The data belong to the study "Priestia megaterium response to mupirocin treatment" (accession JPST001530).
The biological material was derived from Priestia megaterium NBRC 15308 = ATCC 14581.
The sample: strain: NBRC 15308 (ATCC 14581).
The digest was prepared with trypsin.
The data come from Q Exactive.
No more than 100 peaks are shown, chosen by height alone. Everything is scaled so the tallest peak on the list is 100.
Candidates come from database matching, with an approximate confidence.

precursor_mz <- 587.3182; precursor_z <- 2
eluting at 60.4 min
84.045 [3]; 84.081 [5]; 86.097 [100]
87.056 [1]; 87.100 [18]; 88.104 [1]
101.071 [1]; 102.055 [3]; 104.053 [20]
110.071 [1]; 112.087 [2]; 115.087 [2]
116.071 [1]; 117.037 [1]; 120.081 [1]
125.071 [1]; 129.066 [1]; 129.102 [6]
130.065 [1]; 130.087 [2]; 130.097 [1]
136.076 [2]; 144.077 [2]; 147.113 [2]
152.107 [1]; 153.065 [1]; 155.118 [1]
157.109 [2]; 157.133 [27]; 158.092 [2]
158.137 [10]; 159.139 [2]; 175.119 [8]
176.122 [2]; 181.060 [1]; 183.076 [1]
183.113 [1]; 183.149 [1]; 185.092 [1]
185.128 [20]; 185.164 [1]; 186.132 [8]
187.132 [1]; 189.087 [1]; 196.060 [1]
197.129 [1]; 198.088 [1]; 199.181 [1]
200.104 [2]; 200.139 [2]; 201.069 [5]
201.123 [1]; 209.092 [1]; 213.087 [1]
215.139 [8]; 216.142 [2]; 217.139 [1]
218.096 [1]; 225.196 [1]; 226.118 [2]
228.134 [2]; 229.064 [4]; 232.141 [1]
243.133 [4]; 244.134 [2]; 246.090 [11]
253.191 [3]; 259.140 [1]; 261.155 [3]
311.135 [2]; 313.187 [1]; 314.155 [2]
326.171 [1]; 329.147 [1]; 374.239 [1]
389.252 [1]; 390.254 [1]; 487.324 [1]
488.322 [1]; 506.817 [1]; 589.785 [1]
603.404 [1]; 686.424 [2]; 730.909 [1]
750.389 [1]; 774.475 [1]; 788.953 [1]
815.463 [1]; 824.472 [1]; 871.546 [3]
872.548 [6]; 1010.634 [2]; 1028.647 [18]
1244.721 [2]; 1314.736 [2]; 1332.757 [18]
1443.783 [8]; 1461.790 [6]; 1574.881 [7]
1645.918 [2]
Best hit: MNIEAQLLNK
Certainty: 0.99
Calculated monoisotopic mass: 1172.6223 Da | Precursor error: -0.4 ppm | Intensity explained: 49% | Backbone bonds with an ion: 7 of 9 | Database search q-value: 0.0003 | Protein's organism: Priestia megaterium | Precursor neutral mass: 1172.622 Da | Order not fixed by the main ion series: M1-N2, A5-Q6
Ions assigned: immonium L/I 86.097; immonium M 104.053; immonium L/I M+1 87.100; b2 246.090; int. IE-CO 215.139; y1-H2O 129.102; immonium K-NH3 84.081; b2-NH3 229.064; int. IE 243.133; immonium E 102.055; y2 261.155; immonium E-H2O 84.045; int. NI-CO 200.139; int. IE-CO M+1 216.142; y1 147.113; y1-NH3 130.087; int. NI 228.134; int. AQ 200.104; y6 686.424; int. EAQ-H2O 311.135; y3 374.239; immonium Q 101.071; int. AQL 313.187; int. EAQ 329.147; immonium L/I M+2 88.104; immonium N 87.056; a2 218.096; y4 487.324; y7 815.463